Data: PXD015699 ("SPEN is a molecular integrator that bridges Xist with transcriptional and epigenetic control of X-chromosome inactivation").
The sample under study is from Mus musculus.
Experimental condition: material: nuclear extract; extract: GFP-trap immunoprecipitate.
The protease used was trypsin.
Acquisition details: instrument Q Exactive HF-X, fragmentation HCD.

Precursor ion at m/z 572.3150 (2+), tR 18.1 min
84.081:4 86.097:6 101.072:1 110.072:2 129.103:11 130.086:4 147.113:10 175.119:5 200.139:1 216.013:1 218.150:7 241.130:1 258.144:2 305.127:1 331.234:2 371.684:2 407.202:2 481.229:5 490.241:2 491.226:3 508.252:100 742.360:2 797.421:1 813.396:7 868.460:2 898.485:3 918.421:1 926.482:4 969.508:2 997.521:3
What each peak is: y1 +K = 147.113 | y2 +A = 218.150 | y3 +L = 331.234 | b8 = 742.360 | b8 2+ = 371.684 | b9 +A = 813.396 | b9 2+ = 407.202 | b10 +L = 926.482 | b11 +A = 997.521 | y1-H2O = 129.103 | y1-NH3 = 130.086 | y2-H2O = 200.139 | y11-H2O = 969.508 | a10 = 898.485 | K-NH3 immonium = 84.081 | L/I immonium = 86.097 | Q immonium = 101.072
Call: RSQANGAGALAK
ID confidence: 0.90
Lower-ranked matches: none found
PTMs: none | Elemental formula: C46H82N18O16 | Error: -0.1 ppm | Bonds covered: 4 of 11 | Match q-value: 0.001 | Taxon: Mus musculus | Precursor neutral mass: 1142.615 Da | Order not fixed by the main ion series: R1-G8